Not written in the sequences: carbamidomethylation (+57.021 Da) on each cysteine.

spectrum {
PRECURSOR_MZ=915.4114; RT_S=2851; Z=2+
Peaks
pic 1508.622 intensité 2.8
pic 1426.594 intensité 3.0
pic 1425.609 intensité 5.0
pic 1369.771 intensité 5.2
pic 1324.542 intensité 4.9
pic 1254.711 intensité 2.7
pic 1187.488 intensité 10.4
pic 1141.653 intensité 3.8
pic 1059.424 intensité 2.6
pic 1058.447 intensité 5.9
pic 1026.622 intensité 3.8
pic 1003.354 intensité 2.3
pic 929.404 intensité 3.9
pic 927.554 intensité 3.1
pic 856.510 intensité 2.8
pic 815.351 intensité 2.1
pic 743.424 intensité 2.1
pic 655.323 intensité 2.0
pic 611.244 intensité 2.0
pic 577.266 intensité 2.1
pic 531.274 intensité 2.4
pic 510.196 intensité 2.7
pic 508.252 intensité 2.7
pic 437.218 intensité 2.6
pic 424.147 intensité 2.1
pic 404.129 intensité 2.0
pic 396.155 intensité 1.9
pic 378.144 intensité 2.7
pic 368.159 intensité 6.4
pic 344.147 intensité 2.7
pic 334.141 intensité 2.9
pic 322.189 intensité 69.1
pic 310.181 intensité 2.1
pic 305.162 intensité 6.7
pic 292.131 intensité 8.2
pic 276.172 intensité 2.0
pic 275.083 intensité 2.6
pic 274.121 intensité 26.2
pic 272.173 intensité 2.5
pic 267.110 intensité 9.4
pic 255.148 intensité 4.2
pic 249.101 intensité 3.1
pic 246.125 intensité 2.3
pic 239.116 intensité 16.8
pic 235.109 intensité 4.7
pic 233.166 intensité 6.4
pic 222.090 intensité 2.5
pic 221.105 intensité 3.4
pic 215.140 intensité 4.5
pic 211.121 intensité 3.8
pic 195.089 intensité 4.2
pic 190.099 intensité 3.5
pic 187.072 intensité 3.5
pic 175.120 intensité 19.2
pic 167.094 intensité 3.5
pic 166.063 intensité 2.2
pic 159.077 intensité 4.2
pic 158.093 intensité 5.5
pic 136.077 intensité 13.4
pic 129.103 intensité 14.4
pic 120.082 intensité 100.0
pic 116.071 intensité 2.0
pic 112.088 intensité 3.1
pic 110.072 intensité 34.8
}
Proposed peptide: GSFITHEENCFADFR
Posterior probability: 99%
Molecular formula: C80H112N22O26S
Calculated monoisotopic mass: 1828.7839 Da
Explained intensity: 78%
Backbone bonds with an ion: 12 of 14
Protein match: Dynein light chain 1, cytoplasmic (CSKR_102063, A0A3R7GVD7)
Residues: 52-66
Protein's organism: Clonorchis sinensis
Cleavage: one end was not made by the enzyme
What each peak is:
120.082,immonium F
322.189,y2
110.072,immonium H
274.121,b3-18
175.120,y1
239.116,internal TH
1187.488,y9
267.110,internal HE
292.131,b3
305.162,y2-17
368.159,internal THE
1058.447,y8
158.093,y1-17
1425.609,y11
1324.542,y10
235.109,internal SF
215.140,internal IT
159.077,internal AD-28
929.404,y7
211.121,internal TH-28
187.072,internal AD
221.105,internal TH-18
112.088,immonium R-17
249.101,internal HE-18
334.141,internal FAD
1508.622,b13
510.196,internal HEEN
508.252,y4
378.144,internal HEE-18
275.083,internal NC
437.218,y3
815.351,y6
655.323,y5
404.129,internal ENC
396.155,internal HEE

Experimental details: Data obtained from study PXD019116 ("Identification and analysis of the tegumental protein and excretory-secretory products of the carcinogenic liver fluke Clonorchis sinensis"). Species listed for the study: Rattus norvegicus and Clonorchis sinensis. Sample details: time: adult stage. For digestion, trypsin was used. What were the spectra measured on? LTQ Orbitrap Elite.